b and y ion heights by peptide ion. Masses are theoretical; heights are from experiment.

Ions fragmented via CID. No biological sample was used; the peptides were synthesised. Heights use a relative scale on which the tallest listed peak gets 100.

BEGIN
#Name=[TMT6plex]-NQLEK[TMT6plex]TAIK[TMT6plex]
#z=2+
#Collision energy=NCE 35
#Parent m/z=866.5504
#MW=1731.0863
peak_mz	rel_int	ion
331.2259	5	y4^2
344.2131	13	b1
376.2757	83	y1
472.2717	29	b2
489.3598	51	y2
509.8549	25	y5^2
536.3318	4	b5^2
560.3969	35	y3
574.3762	13	y6^2
585.3558	22	b3
586.8556	12	b6^2
622.3741	26	b7^2
630.9182	8	y7^2
661.4446	100	y4
678.9162	44	b8^2
694.9475	19	y8^2
714.3984	50	b4
1018.7025	49	y5
1071.6562	39	b5
1147.7451	28	y6
1172.7040	25	b6
1243.7411	49	b7
1260.8291	19	y7
1356.8251	74	b8
1388.8877	11	y8
END

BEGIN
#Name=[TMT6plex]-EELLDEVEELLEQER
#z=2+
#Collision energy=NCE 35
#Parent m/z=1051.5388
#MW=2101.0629
peak_mz	rel_int	ion
359.2128	12	b1
432.2201	9	y3
488.2554	31	b2
561.2627	6	y4
601.3395	27	b3
674.3468	8	y5
694.8306	3	y11^2
714.4235	18	b4
751.3727	2	y12^2
787.4308	20	y6
807.9147	3	y13^2
829.4504	100	b5
872.4360	4	y14^2
916.4734	37	y7
958.4930	31	b6
1045.5160	2	y8
1057.5615	14	b7
1144.5845	22	y9
1186.6041	21	b8
1273.6271	71	y10
1315.6466	25	b9
1388.6539	33	y11
1428.7307	20	b10
1501.7380	29	y12
1541.8148	14	b11
1614.8221	18	y13
1670.8574	21	b12
1743.8647	13	y14
1798.9160	4	b13
1927.9585	8	b14
END

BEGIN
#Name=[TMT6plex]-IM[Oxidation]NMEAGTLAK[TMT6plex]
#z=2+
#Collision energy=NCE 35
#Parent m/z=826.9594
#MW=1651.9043
peak_mz	rel_int	ion
343.2543	57	b1
359.7367	3	y5^2
376.2757	100	y1
447.3128	68	y2
459.7765	3	y7^2
490.2897	21	b2
560.3969	41	y3
582.3182	2	y9^2
604.3326	21	b3
661.4446	21	y4
718.4661	71	y5
735.3731	30	b4
789.5032	100	y6
864.4156	63	b5
918.5458	54	y7
935.4528	35	b6
992.4742	13	b7
1049.5863	36	y8
1093.5220	22	b8
1163.6292	40	y9
1206.6060	32	b9
1277.6431	68	b10
1310.6646	59	y10
END

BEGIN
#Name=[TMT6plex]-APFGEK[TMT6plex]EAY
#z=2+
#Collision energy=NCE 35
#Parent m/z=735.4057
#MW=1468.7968
peak_mz	rel_int	ion
301.2073	35	b1
398.2601	2	b2
536.7792	1	y7^2
544.8289	11	b6^2
545.3285	9	b3
585.3057	19	y8^2
602.3500	4	b4
609.3502	54	b7^2
644.8687	45	b8^2
739.4188	6	y4
868.4614	3	y5
925.4828	14	y6
1072.5513	5	y7
1169.6040	100	y8
END

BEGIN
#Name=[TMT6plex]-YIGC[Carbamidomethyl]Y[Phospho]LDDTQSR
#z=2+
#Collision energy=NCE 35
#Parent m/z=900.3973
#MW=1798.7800
peak_mz	rel_int	ion
262.1510	2	y2
390.2096	4	y3
393.2336	44	b1
491.2572	100	y4
506.3176	45	b2
563.3391	13	b3
606.2842	71	y5
619.2314	3	y9^2
704.2842	3	y11^2
721.3111	9	y6
723.3697	11	b4
834.3952	9	y7
966.3994	9	b5
1077.4248	4	y8
1079.4834	14	b6
1194.5104	94	b7
1237.4554	6	y9
1294.4769	76	y10
1309.5374	93	b8
1407.5610	31	y11
1410.5850	3	b9
1538.6436	4	b10
1625.6757	7	b11
END

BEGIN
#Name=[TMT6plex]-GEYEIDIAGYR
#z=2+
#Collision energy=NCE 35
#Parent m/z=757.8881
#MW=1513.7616
peak_mz	rel_int	ion
287.1917	5	b1
395.2037	1	y3
416.2343	11	b2
466.2408	3	y4
579.3250	97	y5
694.3519	5	y6
708.3402	19	b4
807.4359	11	y7
821.4243	6	b5
936.4512	100	b6
1049.5353	9	b7
1099.5419	15	y9
1120.5724	11	b8
1177.5939	7	b9
1228.5845	3	y10
1340.6571	8	b10
END

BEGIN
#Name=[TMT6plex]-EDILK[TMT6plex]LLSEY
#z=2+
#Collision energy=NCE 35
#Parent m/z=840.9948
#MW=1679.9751
peak_mz	rel_int	ion
359.2128	7	b1
474.2397	44	b2
529.3365	42	b5^2
547.8365	1	y7^2
585.8785	50	b6^2
587.3238	11	b3
604.3786	2	y8^2
624.3239	1	y5
642.4206	83	b7^2
661.8921	1	y9^2
685.9366	52	b8^2
700.4079	12	b4
750.4579	100	b9^2
981.5818	14	y6
1057.6658	6	b5
1094.6659	11	y7
1170.7499	3	b6
1207.7500	25	y8
1283.8339	2	b7
1322.7769	8	y9
1370.8660	2	b8
END

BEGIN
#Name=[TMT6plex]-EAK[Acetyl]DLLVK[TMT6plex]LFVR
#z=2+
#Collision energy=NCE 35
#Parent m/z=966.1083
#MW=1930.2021
peak_mz	rel_int	ion
359.2128	13	b1
421.2558	4	y3
430.2499	6	b2
471.2789	2	b6^2
495.8367	1	y6^2
534.3398	5	y4
552.3787	1	y7^2
600.3555	18	b3
608.9208	21	y8^2
666.4343	4	y9^2
699.4421	12	b8^2
715.3824	100	b4
755.9841	12	b9^2
787.0056	38	y11^2
828.4664	17	b5
829.5183	24	b10^2
879.0525	16	b11^2
891.5977	23	y5
941.5505	19	b6
990.6661	18	y6
1040.6189	12	b7
1103.7502	13	y7
1216.8342	84	y8
1331.8612	19	y9
1397.8768	6	b8
1501.9668	9	y10
1510.9609	5	b9
1573.0039	14	y11
1658.0293	5	b10
1757.0977	8	b11
END

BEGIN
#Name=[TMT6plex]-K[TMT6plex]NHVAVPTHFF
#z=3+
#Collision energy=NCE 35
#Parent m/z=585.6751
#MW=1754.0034
peak_mz	rel_int	ion
294.2177	3	b1^2
313.1547	14	y2
351.2392	4	b2^2
409.7134	1	y7^2
419.7686	10	b3^2
450.2136	7	y3
459.2476	3	y8^2
469.3028	86	b4^2
504.8214	17	b5^2
527.7771	4	y9^2
551.2612	7	y4
554.3556	92	b6^2
602.8820	3	b7^2
648.3140	14	y5
653.4058	100	b8^2
701.4710	1	b2
721.9352	82	b9^2
747.3824	6	y6
795.4695	6	b10^2
818.4196	4	y7
917.4880	3	y8
1107.7039	4	b6
END